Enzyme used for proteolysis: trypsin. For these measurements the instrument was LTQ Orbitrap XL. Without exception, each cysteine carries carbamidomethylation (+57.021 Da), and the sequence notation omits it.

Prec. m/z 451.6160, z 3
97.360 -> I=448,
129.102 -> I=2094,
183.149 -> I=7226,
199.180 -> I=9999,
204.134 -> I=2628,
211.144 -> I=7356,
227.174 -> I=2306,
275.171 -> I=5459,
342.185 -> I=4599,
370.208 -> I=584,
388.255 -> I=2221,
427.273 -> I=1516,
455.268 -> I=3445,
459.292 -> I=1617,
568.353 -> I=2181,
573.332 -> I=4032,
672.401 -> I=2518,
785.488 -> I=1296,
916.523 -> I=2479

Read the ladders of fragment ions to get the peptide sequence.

The precursor has m/z 451.6160 and charge 3+, which gives a neutral mass of 1351.826 Da.

Beginning at water plus a proton (19.018), read the y ions from the C-terminus:
y2 204.134: +185.116 = a gap, perhaps G + K
y3 275.171: +71.037 = A
y4 388.255: +113.084 = L/I
y5 459.292: +71.037 = A
y6 573.332: +114.040 = N
y7 672.401: +99.069 = V
y8 785.488: +113.087 = L/I
y9 916.523: +131.035 = M
From the last y ion up to MH+: 436.31 = an unread stretch

With a proton (1.007) as the starting point, the b ladder from the N-terminus reads:
b2 227.174: +226.167 = a mass that would fit L/I + L/I
b(n) 568.353: +341.179 = an unread stretch

Joining the ladders at b 227.174 and y 916.523: 210.14 = a gap, perhaps L/I + P

Sequence with mass gaps: {226.167}{210.14}MLVNALA{185.116}. Mass does not tell L from I, so L stands for either.

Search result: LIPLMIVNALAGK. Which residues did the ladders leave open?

The gap of 226.167 is LI, calculated 226.168.
The gap of 210.14 is PL, calculated 210.137.
The gap of 185.116 is GK, calculated 185.116.
Total: 1351.826 Da calculated, 1351.826 Da from the precursor.

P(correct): 99%
Labelled peaks: y1-H2O 129.102, internal-IP-CO 183.149, a2 199.180, y2 204.134, internal-IP 211.144, b2 227.174, y3 275.171, internal-PLM 342.185, internal-NALA 370.208, y4 388.255, internal-IPLM 455.268, y5 459.292, b5 568.353, y6 573.332, y7 672.401, y8 785.488, y9 916.523